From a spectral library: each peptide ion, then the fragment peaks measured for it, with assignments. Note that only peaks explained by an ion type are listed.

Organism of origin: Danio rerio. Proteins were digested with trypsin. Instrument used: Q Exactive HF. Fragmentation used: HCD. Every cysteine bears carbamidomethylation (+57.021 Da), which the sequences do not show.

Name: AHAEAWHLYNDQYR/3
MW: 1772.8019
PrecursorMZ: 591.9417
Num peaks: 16
110.072 672 immonium H
136.076 282 immonium Y
159.092 182 immonium W
175.120 296 y1+
181.109 335 a2+
209.104 999 b2+
280.140 146 b3+
402.183 351 b7++
409.188 99 b4+
466.242 204 y3+
554.765 281 y8++
568.267 329 y13+++
695.313 346 y5+
783.364 429 y12++
858.377 892 y6+
971.462 613 y7+
Confidence in the match: near certain, 99%

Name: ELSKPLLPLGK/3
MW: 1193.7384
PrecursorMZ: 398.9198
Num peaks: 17
129.103 694 y1-H2O+
130.087 206 y1-NH3+
147.113 297 y1+
186.125 68 y2-H2O+
204.135 614 y2+
207.639 451 y4++
215.140 200 a2+
243.136 86 b2+
268.166 248 internal-PLG
317.219 323 y3+
324.229 76 internal-PLL
339.240 94 internal-KPL
369.246 93 y7++
414.273 999 y4+
537.305 189 b5-H2O+
650.389 563 b6-H2O+
737.496 118 y7+
Confidence in the match: near certain, 99%